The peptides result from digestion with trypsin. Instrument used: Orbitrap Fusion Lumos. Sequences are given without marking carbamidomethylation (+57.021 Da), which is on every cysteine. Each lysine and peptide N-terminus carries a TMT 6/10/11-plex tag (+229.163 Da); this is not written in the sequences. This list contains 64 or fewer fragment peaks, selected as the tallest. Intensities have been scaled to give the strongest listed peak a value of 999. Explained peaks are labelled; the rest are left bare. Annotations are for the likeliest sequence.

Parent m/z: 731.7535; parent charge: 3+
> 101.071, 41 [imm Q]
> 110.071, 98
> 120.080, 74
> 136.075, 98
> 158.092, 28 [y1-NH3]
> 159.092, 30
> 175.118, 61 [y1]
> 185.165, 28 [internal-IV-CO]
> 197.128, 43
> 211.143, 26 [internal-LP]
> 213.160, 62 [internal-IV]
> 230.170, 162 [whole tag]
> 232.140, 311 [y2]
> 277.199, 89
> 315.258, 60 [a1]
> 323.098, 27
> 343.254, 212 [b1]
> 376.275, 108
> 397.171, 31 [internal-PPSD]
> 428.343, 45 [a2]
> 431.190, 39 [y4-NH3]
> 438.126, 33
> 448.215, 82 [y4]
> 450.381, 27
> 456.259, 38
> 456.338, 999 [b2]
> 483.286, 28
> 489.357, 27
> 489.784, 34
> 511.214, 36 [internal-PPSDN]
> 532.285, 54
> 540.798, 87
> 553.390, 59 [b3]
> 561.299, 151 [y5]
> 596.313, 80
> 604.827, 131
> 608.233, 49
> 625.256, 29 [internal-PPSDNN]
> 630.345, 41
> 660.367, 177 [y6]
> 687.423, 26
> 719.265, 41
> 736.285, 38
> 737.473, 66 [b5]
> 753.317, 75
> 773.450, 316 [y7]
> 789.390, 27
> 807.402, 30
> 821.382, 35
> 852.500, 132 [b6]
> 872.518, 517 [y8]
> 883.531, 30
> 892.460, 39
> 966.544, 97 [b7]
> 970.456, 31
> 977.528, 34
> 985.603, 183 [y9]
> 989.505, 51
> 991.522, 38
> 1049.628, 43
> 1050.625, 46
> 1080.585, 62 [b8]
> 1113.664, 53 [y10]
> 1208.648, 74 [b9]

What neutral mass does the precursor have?
2192.239 Da, obtained as 3 × (m/z − 1.00728).

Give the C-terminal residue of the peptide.
Arginine [R].

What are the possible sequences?
LLPPSDNNQIVLVITDGR (prob. 99%)

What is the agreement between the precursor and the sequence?
Expected m/z 731.7529; deviation +0.9 ppm.

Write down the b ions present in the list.
b1, b2, b3, b5, b6, b7, b8 and b9.

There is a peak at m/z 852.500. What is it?
The ion b6 accounts for m/z 852.500: the first 6 residues (LLPPSD), charge 1+.